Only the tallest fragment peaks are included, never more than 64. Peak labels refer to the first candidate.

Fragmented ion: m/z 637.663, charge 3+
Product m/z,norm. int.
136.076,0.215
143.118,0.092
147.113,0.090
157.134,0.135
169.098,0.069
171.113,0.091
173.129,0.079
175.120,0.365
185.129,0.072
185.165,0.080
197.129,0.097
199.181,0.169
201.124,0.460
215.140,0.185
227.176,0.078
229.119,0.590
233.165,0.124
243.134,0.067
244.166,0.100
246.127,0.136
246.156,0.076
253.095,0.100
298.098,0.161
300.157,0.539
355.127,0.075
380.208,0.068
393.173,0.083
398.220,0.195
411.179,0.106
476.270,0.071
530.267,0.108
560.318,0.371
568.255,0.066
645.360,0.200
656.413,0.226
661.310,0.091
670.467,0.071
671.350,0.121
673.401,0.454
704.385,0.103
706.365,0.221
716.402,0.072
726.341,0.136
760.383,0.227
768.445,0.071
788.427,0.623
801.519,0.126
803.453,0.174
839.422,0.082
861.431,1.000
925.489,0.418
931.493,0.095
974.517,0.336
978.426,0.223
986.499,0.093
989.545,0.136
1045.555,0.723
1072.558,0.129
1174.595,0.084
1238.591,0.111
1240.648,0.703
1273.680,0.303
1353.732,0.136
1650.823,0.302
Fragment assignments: 175.120: y1 +R, 560.318: y6, 673.401: y7 +L, 788.427: y8 +D, 925.489: y9 +H, 1072.558: y10 +F, 1240.648: y12 +PA, 1353.732: y13 +L, 1650.823: y15 +HC(cam), 398.220: b3 +FLH, 839.422: b7, 986.499: b8 +F, 1238.591: b10 +HD, 380.208: b3-H2O, 233.165: a2, 411.179: int(LHC(cam)), 568.255: int(PAFHD)
Peptide call: FLHC(cam)LPAFHDLGTAVGR
Probability correct: 99%
Mods: carbamidomethylation on C4
Share of listed intensity explained: 33%
Backbone bonds with an ion: 10 of 16
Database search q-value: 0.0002
Precursor neutral mass: 1909.967 Da
Order taken from the database: F1-L2, P6-A7, G12-G16

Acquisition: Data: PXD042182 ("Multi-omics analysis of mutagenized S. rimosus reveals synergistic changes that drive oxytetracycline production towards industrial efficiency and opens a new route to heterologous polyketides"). Organism(s): Streptomyces rimosus subsp. rimosus. Glass-bead lysis in ammonium bicarbonate, trifluoroethanol, DTT/iodoacetamide, trypsin digestion, SepPak cleanup; nanoLC C18 67 min gradient on Q Exactive Plus, data-dependent top 10 HCD; MaxQuant label-free quantification. Proteolysis: trypsin. Fragments with a clear isotope pattern were recalculated as singly charged ions.